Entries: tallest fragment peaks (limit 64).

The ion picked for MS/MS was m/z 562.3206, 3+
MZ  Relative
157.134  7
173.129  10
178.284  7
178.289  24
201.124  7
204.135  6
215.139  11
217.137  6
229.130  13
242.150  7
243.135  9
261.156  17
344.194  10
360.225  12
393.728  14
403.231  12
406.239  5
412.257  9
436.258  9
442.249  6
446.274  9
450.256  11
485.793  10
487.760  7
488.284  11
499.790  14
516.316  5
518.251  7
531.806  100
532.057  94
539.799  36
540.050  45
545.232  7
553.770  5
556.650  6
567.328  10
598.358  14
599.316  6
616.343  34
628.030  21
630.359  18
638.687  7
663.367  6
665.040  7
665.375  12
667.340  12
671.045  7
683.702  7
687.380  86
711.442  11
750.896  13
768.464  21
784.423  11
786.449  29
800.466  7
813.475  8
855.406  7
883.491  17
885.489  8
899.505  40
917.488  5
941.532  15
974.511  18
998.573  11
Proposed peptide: VKAGELIGMVAQQVGGK
Confidence: 0.99
Chemical formula: C73H129N21O22S; Precursor mass error: +3.4 ppm; Explained intensity: 37%; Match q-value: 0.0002; From protein: Alanine--tRNA ligase (alaS, Q8X3W8); Observed mass: 1683.940 Da
Fragment ions:
204.135,y(2)
261.156,y(3)
344.194,y(7) 2+
360.225,y(4)
393.728,y(8) 2+
450.256,b(9) 2+
487.760,y(10) 2+
488.284,y(5)
499.790,b(10) 2+
556.650,parent-NH3 3+
598.358,b(6)
599.316,y(6)-NH3
616.343,y(6)
663.367,b(13) 2+
687.380,y(7)
711.442,b(7)
768.464,b(8)
786.449,y(8)
899.505,b(9)
917.488,y(9)
974.511,y(10)
998.573,b(10)

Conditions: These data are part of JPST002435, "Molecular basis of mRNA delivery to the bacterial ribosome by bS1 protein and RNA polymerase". The sample under study is from Escherichia coli. Recorded for this sample: fraction: peptide SEC fraction 9. Digestion was done with trypsin. Spectra were acquired by HCD fragmentation; the instrument was Orbitrap Fusion Lumos.